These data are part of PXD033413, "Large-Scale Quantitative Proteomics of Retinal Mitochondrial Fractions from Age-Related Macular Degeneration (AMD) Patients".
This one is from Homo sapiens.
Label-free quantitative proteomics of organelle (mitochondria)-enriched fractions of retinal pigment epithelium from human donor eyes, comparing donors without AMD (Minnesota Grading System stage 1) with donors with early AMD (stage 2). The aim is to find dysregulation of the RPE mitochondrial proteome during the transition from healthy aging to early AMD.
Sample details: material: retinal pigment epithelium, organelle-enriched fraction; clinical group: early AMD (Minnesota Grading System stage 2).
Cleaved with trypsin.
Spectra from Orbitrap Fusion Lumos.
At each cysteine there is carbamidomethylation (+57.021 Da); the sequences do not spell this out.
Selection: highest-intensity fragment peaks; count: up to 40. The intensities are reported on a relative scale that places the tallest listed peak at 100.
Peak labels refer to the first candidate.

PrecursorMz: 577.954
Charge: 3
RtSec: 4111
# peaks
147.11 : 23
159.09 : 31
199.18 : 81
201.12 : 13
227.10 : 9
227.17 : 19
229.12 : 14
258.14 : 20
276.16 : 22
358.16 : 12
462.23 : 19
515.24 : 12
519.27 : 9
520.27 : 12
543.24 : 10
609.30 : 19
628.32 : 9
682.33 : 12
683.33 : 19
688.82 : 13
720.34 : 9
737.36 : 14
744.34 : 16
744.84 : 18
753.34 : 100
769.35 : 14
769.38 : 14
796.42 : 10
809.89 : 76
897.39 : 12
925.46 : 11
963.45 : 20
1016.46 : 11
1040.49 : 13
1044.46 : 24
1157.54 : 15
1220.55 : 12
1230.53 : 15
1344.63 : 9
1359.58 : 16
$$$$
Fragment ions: 753.34 (y11²⁺), 199.18 (a2), 809.89 (y12²⁺), 159.09 (imm. W), 147.11 (y1), 276.16 (y2), 963.45 (y7), 258.14 (y2-H2O), 462.23 (y3), 609.30 (y4), 227.17 (b2), 744.84 (y11-NH3²⁺), 744.34 (y11-H2O²⁺), 737.36 (y5), 688.82 (y10²⁺), 1220.55 (y9), 543.24 (int. ERPC), 227.10 (int. PE), 720.34 (y5-NH3)
Call: LLERPCPEQFWEK
Probability: 99%
Runners-up: n/a
Chemical formula: C79H118N20O22S
Intensity explained: 66%
Bonds covered: 10 of 12
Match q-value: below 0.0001
Protein match: Ankyrin repeat domain-containing protein 33B (ANKRD33B, A6NCL7)
Neutral mass: 1730.840 Da
Order taken from the database: P5-C6, P7-E8